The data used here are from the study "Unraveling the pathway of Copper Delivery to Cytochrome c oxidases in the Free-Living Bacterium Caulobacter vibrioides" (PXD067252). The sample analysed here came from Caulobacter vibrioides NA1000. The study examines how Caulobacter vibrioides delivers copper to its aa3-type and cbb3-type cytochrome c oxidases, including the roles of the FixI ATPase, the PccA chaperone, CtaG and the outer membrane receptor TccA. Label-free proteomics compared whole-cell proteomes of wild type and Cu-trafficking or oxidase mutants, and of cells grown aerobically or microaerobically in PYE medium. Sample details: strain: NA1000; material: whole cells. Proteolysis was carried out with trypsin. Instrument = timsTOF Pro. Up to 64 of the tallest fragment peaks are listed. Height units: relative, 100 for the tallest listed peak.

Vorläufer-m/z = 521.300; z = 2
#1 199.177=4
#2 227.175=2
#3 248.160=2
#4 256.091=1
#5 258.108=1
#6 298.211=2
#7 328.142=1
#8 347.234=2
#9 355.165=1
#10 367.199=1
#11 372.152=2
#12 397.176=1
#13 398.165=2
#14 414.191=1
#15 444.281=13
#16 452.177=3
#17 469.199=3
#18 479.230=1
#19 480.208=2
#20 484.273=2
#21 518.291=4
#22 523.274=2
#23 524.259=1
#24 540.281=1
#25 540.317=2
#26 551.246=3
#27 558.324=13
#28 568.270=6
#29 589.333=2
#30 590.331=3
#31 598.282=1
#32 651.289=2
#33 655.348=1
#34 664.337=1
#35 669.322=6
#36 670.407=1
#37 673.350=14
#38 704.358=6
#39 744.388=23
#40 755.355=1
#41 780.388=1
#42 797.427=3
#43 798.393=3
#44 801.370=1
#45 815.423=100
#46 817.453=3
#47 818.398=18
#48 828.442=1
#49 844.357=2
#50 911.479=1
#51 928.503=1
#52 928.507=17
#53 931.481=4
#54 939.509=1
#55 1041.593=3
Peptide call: ILAADNPVTK (confidence 0.99)
Formula: C46H80N12O15; Bonds covered: 7 of 9; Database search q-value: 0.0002; Taxon: Caulobacter vibrioides; Precursor neutral mass: 1040.585 Da; Termini: one end was not made by the enzyme; Residues the ladder does not order: P7-V8, T9-K10
Fragment ions:
a2+ 199.18
b2+ 227.18
y2+ 248.16
int. AAD 258.11
b3+ 298.21
int. AADN 372.15
int. ADNP 398.17
y4+ 444.28
b5+ 484.27
y5-H2O+ 540.32
y5+ 558.32
y6+ 673.35
y7+ 744.39
y8-NH3+ 798.39
y8+ 815.42
y9-NH3+ 911.48
y9+ 928.51
parent+ 1041.59